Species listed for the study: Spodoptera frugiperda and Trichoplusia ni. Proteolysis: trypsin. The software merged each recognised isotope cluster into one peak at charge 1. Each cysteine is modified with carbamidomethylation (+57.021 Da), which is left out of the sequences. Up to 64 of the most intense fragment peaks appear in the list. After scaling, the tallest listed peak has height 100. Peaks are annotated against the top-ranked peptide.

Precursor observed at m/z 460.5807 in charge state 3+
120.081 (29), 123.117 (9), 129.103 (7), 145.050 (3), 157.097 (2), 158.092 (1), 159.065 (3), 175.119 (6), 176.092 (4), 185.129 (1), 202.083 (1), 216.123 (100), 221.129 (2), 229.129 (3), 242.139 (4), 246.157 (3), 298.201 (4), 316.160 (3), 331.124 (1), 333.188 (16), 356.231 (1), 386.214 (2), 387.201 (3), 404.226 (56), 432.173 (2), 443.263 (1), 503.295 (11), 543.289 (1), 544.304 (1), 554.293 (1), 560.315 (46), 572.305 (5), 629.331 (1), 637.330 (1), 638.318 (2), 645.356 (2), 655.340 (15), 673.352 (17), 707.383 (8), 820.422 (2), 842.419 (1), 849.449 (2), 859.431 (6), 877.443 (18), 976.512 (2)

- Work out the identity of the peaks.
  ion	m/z
y1	175.119
y2	246.157
y3	333.188
y4	404.226
y5	503.295
y6	560.315
y7	707.383
b3	356.231
b4	443.263
b5	572.305
b6	673.352
b7	820.422
b8	877.443
b9	976.512
y1-NH3	158.092
y2-NH3	229.129
y3-NH3	316.160
y4-H2O	386.214
y4-NH3	387.201
y6-NH3	543.289
b5-H2O	554.293
b6-H2O	655.340
b8-H2O	859.431
a6	645.356
a8	849.449
int(GV-CO)	129.103
int(GV)	157.097
int(NS)	202.083
int(NSE)	331.124
int(NSET)	432.173
imm(F)	120.081

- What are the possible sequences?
  KLNSETFGVASAR, probability 0.99